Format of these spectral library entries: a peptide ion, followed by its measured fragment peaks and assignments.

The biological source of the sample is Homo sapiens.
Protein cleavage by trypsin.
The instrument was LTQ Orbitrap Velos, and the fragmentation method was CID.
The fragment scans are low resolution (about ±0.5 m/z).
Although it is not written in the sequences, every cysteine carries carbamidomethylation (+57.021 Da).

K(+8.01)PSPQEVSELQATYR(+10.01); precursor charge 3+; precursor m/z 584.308
339.32 19
348.21 18 y2
449.16 43 y3
464.23 19
492.62 43
502.26 18 y4-18
503.20 18 y4-17
508.22 19
519.14 20
520.16 95 y4
543.43 24 b10-18^2+
546.19 20 b5
549.25 34
552.37 48 b10^2+
557.28 21
613.27 37
616.49 33 b11^2+
617.26 19
638.29 32
648.30 100 y5
649.25 19 y5 M+1
651.87 20 b12^2+
658.46 19 y11-18^2+
659.56 39
660.66 70
661.37 27
662.71 49
666.25 43
693.45 22 b13-18^2+
702.52 21 b13^2+
719.35 24
723.37 24
755.26 26
761.41 23 y6
774.42 26 b7
776.33 19
780.32 37
893.44 32
977.45 20 y8
1051.41 24
Certainty: 0.99

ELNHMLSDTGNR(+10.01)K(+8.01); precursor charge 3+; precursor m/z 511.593
297.11 44 y5^2+
356.26 9
370.88 16
373.78 100
380.63 12
398.18 9 y7^2+
425.31 8
431.07 9 y11^3+
448.18 8
454.55 9
457.26 10
458.35 9
467.08 8
468.48 13
474.32 9 y4-18
476.34 31 b4-18
477.29 14
479.58 9
480.53 9
482.33 15
484.47 10
485.34 10
520.30 8 y9^2+
588.92 20 y10^2+
593.33 18 y5
607.20 16 b5-18 or b11^2+
608.18 8
645.57 13
646.51 19
647.48 11
649.28 25
690.28 8
708.33 9 y6
720.32 13
738.42 8 b6
746.43 10
788.37 24
789.36 15
922.36 14
923.42 11
Certainty: 0.99

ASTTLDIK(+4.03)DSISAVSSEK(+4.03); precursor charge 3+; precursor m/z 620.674
454.25 22 y4
553.23 29 y5
555.53 28
556.25 46
557.29 25
561.67 100
562.28 80
563.27 17
566.36 17 b11-18^2+
568.21 22 y16^3+
575.40 26 b11^2+
578.93 18
579.98 19 y11^2+
585.30 38
590.36 18
594.16 49
631.66 17
636.43 40 y12^2+
660.41 18
688.30 21
693.57 40
694.48 31
707.34 27
708.27 19
710.45 23
711.34 90 y7
712.34 42 y7 M+1
715.29 35
742.00 18
746.98 17
749.72 19
750.64 47 y14^2+
772.40 25
773.55 23
800.74 25
801.38 21 y15^2+
851.66 50 y16^2+
885.58 20
956.48 20
972.44 19
Certainty: 0.99

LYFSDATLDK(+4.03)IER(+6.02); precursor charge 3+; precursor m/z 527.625
249.20 11 a2
250.18 2
277.16 6 b2
441.32 1
442.59 1
454.54 1
470.28 1
474.62 2
477.60 2
478.49 2 y8^2+
481.19 1
482.25 2
483.27 1
484.21 2
485.25 2
491.46 2
492.32 3
493.14 3
494.30 1
495.40 1
496.49 1
498.34 1
499.30 2
500.44 2
501.37 1
555.38 2
578.10 2
579.14 12 y10^2+
579.86 7
631.96 2
632.67 1
643.54 3
644.45 2
652.03 30
653.02 100 y11^2+
653.84 16
670.43 1
733.61 4
734.53 10 y12^2+
735.32 2
Certainty: 0.99

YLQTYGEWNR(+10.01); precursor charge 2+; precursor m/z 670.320
249.25 14 a2
485.22 38 y3
514.29 30
523.19 71
536.25 15
569.57 26
570.34 20
579.60 15
588.73 12 y9^2+
596.10 18
614.28 18 y4
617.79 100
620.02 13
624.39 12
628.40 12
633.32 15
634.22 18
635.23 66
638.43 15
639.34 25
640.35 15
641.38 18
643.55 21
738.46 12
747.28 14
758.48 13
795.40 14
804.31 34
805.42 18
834.31 54 y6
835.32 16 y6 M+1
905.33 34
906.38 14
925.44 22
934.39 13
935.41 51 y7
936.29 21 y7 M+1
976.33 18
1063.39 33 y8
1064.43 13 y8 M+1
Certainty: 0.95